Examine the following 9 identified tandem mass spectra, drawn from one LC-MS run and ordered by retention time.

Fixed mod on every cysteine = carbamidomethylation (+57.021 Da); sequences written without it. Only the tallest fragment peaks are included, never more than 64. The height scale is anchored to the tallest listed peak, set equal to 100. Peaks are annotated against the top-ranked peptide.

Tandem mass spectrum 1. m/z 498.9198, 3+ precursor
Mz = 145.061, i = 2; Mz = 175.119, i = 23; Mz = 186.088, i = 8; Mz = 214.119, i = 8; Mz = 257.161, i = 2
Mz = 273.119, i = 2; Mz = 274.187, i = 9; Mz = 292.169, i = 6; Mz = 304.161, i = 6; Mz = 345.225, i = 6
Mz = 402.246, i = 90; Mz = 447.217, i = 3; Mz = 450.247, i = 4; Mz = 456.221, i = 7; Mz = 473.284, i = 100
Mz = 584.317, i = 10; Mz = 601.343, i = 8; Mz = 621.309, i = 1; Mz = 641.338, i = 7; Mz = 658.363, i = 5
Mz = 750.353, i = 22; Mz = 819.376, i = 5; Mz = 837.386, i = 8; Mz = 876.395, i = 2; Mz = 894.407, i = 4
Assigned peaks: 175.119 -> y1, 274.187 -> y2, 345.225 -> y3, 402.246 -> y4, 473.284 -> y5, 601.343 -> y6, 658.363 -> y7, 214.119 -> b2, 450.247 -> b4, 621.309 -> b7, 750.353 -> b8, 837.386 -> b9, 894.407 -> b10, 257.161 -> y2-NH3, 584.317 -> y6-NH3, 641.338 -> y7-NH3, 819.376 -> b9-H2O, 876.395 -> b10-H2O, 145.061 -> int. SG, 186.088 -> int. GQ, 273.119 -> int. SGQ
Sequence: VNVHGGGESGQAGAVR (very high)
Chemical formula: C60H99N23O22

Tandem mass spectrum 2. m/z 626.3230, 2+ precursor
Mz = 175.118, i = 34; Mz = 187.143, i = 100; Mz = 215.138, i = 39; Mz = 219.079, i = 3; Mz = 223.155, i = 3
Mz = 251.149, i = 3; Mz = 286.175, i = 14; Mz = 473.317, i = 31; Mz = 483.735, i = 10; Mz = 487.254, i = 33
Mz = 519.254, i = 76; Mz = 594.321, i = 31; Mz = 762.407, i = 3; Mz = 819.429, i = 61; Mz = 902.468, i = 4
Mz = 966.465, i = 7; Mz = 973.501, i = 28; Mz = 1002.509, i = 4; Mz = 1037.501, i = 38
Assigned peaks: 175.118 -> y1, 473.317 -> y4, 762.407 -> y7, 819.429 -> y8, 966.465 -> y9, 483.735 -> y9^2+, 1037.501 -> y10, 519.254 -> y10^2+, 215.138 -> b2, 286.175 -> b3, 902.468 -> y9-CH4SO, 973.501 -> y10-CH4SO, 487.254 -> y10-CH4SO^2+, 187.143 -> a2, 594.321 -> precursor-CH4SO^2+, 219.079 -> int. AM[Oxidation]
Sequence: TIAM[Oxidation]GSSDGLKR (very high)
Chemical formula: C50H90N16O19S

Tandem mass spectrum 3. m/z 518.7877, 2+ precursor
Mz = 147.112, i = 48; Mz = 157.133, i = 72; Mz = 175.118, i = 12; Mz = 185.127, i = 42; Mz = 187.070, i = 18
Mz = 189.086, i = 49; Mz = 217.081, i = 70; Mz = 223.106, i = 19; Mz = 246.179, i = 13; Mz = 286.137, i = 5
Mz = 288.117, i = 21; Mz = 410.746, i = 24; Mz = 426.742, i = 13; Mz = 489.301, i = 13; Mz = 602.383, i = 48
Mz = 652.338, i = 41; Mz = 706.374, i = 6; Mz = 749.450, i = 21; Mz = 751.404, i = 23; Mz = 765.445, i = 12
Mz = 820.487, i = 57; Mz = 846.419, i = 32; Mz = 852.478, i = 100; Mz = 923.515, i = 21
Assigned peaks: 147.112 -> y1, 246.179 -> y2, 602.383 -> y5, 749.450 -> y6, 820.487 -> y7, 410.746 -> y7^2+, 217.081 -> b2, 288.117 -> b3, 189.086 -> a2
Sequence: SEAFKDIVK (very high)
Chemical formula: C47H77N11O15

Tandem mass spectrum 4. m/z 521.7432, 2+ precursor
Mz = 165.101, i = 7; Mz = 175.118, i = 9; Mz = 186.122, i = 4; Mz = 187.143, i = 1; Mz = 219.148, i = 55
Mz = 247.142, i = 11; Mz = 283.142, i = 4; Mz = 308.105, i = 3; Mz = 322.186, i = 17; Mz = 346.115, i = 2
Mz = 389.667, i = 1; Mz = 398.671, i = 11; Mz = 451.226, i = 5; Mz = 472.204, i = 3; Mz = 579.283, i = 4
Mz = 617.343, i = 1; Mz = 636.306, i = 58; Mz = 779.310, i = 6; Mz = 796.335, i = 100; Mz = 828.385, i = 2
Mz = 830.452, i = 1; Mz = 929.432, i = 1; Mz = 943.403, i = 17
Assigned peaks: 175.118 -> y1, 322.186 -> y2, 451.226 -> y3, 579.283 -> y4, 636.306 -> y5, 796.335 -> y6, 398.671 -> y6^2+, 943.403 -> y7, 472.204 -> y7^2+, 247.142 -> b2, 779.310 -> y6-NH3, 389.667 -> y6-H2O^2+, 219.148 -> a2, 308.105 -> int. FC, 346.115 -> int. CGQ
Sequence: VFCGQEFR (very high)
Chemical formula: C46H67N13O13S

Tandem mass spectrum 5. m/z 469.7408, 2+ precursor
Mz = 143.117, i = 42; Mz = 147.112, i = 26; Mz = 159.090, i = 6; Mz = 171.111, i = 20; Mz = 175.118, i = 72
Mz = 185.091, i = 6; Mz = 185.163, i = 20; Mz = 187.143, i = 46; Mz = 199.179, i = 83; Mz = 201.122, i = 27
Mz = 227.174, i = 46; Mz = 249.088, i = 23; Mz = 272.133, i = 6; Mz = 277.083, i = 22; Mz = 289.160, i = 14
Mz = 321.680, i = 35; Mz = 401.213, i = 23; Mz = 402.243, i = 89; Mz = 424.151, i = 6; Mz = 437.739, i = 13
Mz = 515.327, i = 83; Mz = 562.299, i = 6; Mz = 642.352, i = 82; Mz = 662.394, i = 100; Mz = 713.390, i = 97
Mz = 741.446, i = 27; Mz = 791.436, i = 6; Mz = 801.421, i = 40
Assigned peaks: 175.118 -> y1, 289.160 -> y2, 402.243 -> y3, 515.327 -> y4, 662.394 -> y5, 791.436 -> y6, 277.083 -> b2, 424.151 -> b3, 272.133 -> y2-NH3, 249.088 -> a2, 437.739 -> precursor-CH4SO^2+
Sequence: M[Oxidation]EFIINR (very high)
Chemical formula: C41H67N11O12S

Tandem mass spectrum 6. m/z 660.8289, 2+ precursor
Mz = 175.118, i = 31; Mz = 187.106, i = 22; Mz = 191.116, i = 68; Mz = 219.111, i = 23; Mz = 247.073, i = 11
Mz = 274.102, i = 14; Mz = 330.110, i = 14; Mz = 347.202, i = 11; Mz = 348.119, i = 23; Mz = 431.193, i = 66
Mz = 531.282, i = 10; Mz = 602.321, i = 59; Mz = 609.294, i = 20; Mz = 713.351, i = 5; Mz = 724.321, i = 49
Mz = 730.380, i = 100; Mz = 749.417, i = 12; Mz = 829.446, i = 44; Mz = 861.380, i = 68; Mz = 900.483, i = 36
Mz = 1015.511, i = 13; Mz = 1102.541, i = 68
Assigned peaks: 175.118 -> y1, 531.282 -> y4, 602.321 -> y5, 730.380 -> y6, 829.446 -> y7, 900.483 -> y8, 1015.511 -> y9, 1102.541 -> y10, 219.111 -> b2, 713.351 -> y6-NH3, 191.116 -> a2, 274.102 -> int. SDA
Sequence: AFSDAVQAENLR (very high)
Chemical formula: C56H89N17O20

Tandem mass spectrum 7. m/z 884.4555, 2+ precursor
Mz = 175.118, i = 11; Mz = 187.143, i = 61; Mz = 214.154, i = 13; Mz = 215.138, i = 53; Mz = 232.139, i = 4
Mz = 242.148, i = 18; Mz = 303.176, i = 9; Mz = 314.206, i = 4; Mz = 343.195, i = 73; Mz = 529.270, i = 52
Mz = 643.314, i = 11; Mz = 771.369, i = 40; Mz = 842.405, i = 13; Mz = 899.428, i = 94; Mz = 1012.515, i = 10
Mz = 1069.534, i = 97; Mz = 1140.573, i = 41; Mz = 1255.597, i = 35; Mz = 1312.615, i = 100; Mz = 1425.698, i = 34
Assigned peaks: 175.118 -> y1, 232.139 -> y2, 303.176 -> y3, 529.270 -> y5, 643.314 -> y6, 771.369 -> y8, 842.405 -> y9, 899.428 -> y10, 1012.515 -> y11, 1069.534 -> y12, 1140.573 -> y13, 1255.597 -> y14, 1312.615 -> y15, 1425.698 -> y16, 215.138 -> b2, 343.195 -> b3, 187.143 -> a2, 214.154 -> int. IQ-CO, 242.148 -> int. IQ
Sequence: TIQLGDAGLGAGANPEAGR (very high)
Chemical formula: C73H122N24O27

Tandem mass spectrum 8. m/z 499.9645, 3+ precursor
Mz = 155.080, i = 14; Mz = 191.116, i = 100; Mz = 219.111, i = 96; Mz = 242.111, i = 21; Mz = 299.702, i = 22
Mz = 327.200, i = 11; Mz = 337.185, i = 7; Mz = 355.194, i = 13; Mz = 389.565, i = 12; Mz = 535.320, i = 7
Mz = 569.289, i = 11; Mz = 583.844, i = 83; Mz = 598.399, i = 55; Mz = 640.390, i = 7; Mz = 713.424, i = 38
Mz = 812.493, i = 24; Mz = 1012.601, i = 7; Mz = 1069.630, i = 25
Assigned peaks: 598.399 -> y5, 299.702 -> y5^2+, 713.424 -> y6, 812.493 -> y7, 1012.601 -> y9, 1069.630 -> y10, 535.320 -> y10^2+, 583.844 -> y11^2+, 389.565 -> y11^3+, 640.390 -> y12^2+, 219.111 -> b2, 191.116 -> a2, 155.080 -> int. PG, 242.111 -> int. PGS, 355.194 -> int. LPGS, 569.289 -> int. PGSLVD
Sequence: AFLPGSLVDVRPVK (very high)
Chemical formula: C70H116N18O18

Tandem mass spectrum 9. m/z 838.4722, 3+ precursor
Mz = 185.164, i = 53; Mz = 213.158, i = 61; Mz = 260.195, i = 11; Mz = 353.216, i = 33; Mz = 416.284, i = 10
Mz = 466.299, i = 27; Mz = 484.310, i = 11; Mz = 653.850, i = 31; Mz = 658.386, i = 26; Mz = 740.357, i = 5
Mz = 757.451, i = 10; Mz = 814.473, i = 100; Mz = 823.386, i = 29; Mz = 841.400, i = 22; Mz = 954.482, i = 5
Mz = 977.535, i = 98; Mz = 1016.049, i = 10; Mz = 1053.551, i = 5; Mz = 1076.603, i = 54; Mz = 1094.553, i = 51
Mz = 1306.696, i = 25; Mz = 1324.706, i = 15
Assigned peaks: 260.195 -> y2, 416.284 -> y4, 658.386 -> y6, 757.451 -> y7, 814.473 -> y8, 977.535 -> y9, 1076.603 -> y10, 213.158 -> b2, 484.310 -> b5, 1324.706 -> b14, 466.299 -> b5-H2O, 1306.696 -> b14-H2O, 653.850 -> b14-H2O^2+, 185.164 -> a2
Sequence: VIISAPGGKDVDATIVYGVNQGVLK (high)
Chemical formula: C113H189N29O35

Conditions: Enzyme: trypsin. Analysis was carried out on Q Exactive.